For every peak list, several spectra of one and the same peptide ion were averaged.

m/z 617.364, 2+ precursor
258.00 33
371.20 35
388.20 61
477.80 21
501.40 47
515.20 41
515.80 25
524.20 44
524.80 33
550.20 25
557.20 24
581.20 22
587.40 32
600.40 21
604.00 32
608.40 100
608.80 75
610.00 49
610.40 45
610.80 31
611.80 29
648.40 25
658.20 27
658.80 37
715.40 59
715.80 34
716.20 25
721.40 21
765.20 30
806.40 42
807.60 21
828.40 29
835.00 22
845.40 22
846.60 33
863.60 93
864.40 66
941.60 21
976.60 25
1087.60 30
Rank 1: SVALGGTFIIQK (prob. 99%)
Calculated mass: 1232.7129 Da
Matched intensity: 53%
Protein: Ester hydrolase C11orf54 homolog (zgc:85789, Q6NWE0)
Protein's organism: Danio rerio
Stretches of unproven order: S1-V2, G6-T7, I10-Q11
Explained peaks:
608.40,parent-H2O++
863.60,y(8)
864.40,y(8) M+1
388.20,y(3)
715.40,b(8)-H2O
501.40,y(4)
524.20,y(10)++
806.40,y(7)
371.20,b(4)
258.00,b(3)
846.60,b(9)
1087.60,b(11)
828.40,b(9)-H2O
976.60,y(9)
648.40,y(5)
845.40,y(8)-H2O
941.60,b(10)-H2O
807.60,y(7) M+1

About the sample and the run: The sample was taken from Danio rerio. Fragmented using CID. Fragments were measured at unit resolution, so match them within 0.5 m/z.